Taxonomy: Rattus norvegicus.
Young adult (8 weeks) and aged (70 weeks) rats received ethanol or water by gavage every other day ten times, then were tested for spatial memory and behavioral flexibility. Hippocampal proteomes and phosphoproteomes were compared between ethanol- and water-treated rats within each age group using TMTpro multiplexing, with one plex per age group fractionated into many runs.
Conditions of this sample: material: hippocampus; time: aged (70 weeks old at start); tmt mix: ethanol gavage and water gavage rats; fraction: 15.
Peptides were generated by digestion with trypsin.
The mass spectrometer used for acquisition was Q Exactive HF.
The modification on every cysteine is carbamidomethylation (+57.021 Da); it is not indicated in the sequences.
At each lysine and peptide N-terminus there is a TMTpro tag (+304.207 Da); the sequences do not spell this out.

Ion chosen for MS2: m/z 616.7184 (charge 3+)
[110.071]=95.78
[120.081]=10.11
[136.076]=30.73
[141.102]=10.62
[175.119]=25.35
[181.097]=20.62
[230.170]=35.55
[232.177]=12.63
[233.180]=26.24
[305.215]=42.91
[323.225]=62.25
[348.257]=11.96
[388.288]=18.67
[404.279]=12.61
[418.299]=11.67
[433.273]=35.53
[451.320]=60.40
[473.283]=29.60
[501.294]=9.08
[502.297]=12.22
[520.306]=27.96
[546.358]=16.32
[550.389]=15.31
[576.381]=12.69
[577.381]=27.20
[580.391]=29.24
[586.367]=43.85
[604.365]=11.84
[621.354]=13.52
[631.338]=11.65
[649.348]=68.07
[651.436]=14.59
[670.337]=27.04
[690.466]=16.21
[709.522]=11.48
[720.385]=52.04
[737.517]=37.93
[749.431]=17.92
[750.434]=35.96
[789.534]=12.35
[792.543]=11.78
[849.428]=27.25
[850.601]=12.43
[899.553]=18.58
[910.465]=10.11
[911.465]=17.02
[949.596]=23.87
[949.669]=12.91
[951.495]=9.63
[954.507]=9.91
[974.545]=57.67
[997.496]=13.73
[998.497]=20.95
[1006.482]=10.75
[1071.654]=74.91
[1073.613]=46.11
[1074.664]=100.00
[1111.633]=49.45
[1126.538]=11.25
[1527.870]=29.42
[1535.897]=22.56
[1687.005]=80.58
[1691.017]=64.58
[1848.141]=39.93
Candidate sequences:
* KPDFTTVK (0.90)
Mods: only the fixed ones
Chemical formula: C67[13C]21H145N13[15N]6O22
Error: -0.2 ppm
Matched intensity: 18%
Order not shown by the fragments: P2-D3, F4-T5
Labelled peaks:
451.320,y1
1111.633,y7
305.215,cleaved tag
1848.141,p
737.517,b1
949.596,b3
899.553,y5
550.389,y2
651.436,y3
709.522,a1
120.081,imm(F)